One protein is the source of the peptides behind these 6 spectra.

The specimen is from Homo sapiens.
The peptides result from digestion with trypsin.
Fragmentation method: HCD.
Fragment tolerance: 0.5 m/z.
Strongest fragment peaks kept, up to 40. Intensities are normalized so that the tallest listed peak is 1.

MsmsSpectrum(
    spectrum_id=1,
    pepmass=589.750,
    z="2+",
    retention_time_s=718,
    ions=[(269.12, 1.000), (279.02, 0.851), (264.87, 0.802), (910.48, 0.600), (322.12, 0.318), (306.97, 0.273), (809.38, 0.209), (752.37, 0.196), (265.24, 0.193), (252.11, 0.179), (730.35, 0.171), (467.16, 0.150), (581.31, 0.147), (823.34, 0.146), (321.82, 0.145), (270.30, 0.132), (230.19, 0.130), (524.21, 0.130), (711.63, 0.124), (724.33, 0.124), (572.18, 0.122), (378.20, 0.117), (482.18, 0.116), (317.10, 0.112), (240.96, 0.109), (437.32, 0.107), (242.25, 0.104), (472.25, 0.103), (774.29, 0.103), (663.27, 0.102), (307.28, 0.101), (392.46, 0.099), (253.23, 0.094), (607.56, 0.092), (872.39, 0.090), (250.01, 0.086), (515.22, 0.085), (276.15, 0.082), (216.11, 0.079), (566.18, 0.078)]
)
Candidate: MHTGGETSAC[Carbamidomethyl]K (0.99)
Interpreted peaks: 378.20 is y3 | 566.18 is y5 | 752.37 is y7 | 809.38 is y8 | 910.48 is y9 | 524.21 is y10^2+ | 269.12 is b2 | 872.39 is b9 | 307.28 is y2 or b6^2+

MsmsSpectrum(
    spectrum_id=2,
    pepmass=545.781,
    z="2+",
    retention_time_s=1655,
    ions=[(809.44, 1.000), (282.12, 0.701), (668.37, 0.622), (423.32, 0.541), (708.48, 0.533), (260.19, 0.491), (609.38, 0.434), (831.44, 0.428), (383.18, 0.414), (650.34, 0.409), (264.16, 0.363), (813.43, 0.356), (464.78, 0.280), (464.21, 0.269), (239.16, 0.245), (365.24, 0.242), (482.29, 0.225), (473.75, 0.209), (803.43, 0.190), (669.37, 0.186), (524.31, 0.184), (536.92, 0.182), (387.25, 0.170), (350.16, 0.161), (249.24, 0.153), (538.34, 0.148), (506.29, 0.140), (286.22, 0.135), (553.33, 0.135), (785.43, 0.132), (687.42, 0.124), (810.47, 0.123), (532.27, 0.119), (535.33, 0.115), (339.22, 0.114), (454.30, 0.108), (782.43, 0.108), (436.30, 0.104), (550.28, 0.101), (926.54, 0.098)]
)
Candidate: SGHTVADYLK (0.99)
Interpreted peaks: 260.19 is y2 | 423.32 is y3 | 538.34 is y4 | 609.38 is y5 | 708.48 is y6 | 809.44 is y7 | 473.75 is y8^2+ | 282.12 is b3 | 383.18 is b4 | 482.29 is b5 | 553.33 is b6 | 668.37 is b7 | 831.44 is b8 | 264.16 is b3-H2O | 365.24 is b4-H2O | 464.21 is b5-H2O | 535.33 is b6-H2O | 650.34 is b7-H2O | 813.43 is b8-H2O | 926.54 is b9-H2O | 454.30 is a5 | 803.43 is a8 | 536.92 is prec-H2O^2+ | 669.37 is b7 13C | 810.47 is y7 13C

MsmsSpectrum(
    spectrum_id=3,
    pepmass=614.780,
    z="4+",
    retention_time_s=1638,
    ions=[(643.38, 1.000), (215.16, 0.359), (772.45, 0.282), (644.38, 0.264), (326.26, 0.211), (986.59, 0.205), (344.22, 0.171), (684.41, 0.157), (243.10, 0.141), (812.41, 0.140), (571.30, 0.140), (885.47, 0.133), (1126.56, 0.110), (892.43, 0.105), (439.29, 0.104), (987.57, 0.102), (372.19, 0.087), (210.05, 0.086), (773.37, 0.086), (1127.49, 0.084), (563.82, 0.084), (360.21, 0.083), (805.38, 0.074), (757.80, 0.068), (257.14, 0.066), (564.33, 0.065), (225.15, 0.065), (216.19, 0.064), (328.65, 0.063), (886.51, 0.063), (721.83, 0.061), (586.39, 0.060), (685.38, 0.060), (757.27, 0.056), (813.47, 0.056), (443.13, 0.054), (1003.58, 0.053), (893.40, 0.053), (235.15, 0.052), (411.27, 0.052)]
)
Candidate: SFHAAGLQMAGQMPHSHQYSDR (0.99)
Interpreted peaks: 805.38 is y6 | 892.43 is y7 | 1126.56 is y9 | 563.82 is y9^2+ | 721.83 is y12^2+ | 757.27 is y13^2+ | 235.15 is b2 | 372.19 is b3 | 443.13 is b4 | 571.30 is b6 | 684.41 is b7 | 812.41 is b8 | 360.21 is y3-NH3 | 344.22 is a3 | 986.59 is a10 | 685.38 is b7 13C | 813.47 is b8 13C | 893.40 is y7 13C | 1127.49 is y9 13C

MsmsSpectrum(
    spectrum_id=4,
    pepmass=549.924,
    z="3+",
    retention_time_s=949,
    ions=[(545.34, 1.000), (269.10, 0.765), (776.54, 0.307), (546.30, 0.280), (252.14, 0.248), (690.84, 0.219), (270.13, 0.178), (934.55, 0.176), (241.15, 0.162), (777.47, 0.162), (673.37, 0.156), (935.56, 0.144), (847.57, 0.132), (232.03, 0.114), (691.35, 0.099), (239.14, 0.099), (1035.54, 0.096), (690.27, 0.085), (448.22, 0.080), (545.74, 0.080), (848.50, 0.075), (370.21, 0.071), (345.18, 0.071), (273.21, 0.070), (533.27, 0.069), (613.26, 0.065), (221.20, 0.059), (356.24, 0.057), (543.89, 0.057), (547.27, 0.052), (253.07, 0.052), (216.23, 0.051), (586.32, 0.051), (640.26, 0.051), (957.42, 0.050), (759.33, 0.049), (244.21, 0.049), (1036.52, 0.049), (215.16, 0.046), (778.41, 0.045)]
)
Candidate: MHTGGETSACKPSSVR (0.99)
Interpreted peaks: 448.22 is y4 | 545.34 is y5 | 273.21 is y5^2+ | 673.37 is y6 | 776.54 is y7 | 847.57 is y8 | 934.55 is y9 | 1035.54 is y10 | 690.27 is y14^2+ | 269.10 is b2 | 370.21 is b3 | 613.26 is b6 | 957.42 is b10-H2O | 241.15 is a2 | 777.47 is y7 13C | 848.50 is y8 13C | 1036.52 is y10 13C

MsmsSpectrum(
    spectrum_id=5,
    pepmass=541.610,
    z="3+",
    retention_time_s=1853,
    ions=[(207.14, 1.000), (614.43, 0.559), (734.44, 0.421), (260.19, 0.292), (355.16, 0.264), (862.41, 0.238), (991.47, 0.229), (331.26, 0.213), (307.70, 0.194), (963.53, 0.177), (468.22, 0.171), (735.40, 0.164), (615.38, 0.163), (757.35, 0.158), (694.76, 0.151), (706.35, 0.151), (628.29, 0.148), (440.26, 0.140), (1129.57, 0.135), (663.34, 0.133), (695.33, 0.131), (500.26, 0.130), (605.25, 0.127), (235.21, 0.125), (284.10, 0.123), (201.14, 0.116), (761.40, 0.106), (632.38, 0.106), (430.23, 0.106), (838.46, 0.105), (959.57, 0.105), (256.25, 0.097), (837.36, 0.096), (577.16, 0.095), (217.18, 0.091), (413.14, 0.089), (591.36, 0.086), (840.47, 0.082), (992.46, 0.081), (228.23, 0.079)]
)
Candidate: AYDRVEQEW[Oxidation]VAIK (0.90)
Interpreted peaks: 260.19 is y2 | 331.26 is y3 | 430.23 is y4 | 632.38 is y5 | 761.40 is y6 | 694.76 is y11^2+ | 235.21 is b2 | 605.25 is b5 | 734.44 is b6 | 862.41 is b7 | 991.47 is b8 | 614.43 is y5-H2O | 217.18 is b2-H2O | 207.14 is a2 | 735.40 is b6 13C | 992.46 is b8 13C

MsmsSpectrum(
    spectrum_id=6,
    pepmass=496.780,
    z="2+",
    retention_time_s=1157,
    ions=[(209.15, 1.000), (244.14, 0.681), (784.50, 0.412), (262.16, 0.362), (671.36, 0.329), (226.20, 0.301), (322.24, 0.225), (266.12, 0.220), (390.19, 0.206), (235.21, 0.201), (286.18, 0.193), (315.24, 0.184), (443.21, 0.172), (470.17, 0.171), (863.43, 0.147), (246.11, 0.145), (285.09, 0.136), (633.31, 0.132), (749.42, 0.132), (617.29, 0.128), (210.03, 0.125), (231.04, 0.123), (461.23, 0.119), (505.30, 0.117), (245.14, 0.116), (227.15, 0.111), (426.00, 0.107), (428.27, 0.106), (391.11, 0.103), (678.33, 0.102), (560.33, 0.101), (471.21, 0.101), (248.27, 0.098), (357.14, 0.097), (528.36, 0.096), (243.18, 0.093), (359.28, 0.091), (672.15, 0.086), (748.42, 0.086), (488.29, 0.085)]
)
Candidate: AHILDQAPK (0.99)
Interpreted peaks: 244.14 is y2 | 315.24 is y3 | 443.21 is y4 | 671.36 is y6 | 784.50 is y7 | 209.15 is b2 | 322.24 is b3 | 678.33 is b6 | 749.42 is b7 | 226.20 is y2-H2O

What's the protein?
Dual specificity tyrosine-phosphorylation-regulated kinase 1A (DYRK1A, Q13627).

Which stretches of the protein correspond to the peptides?
MHTGGETSACK (1-11), MHTGGETSACKPSSVR (1-16), SFHAAGLQMAGQMPHSHQYSDR (22-43), AYDRVEQEWVAIK (176-188), AHILDQAPK (382-390), SGHTVADYLK (442-451).

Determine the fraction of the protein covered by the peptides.
70 out of 763 residues (9%).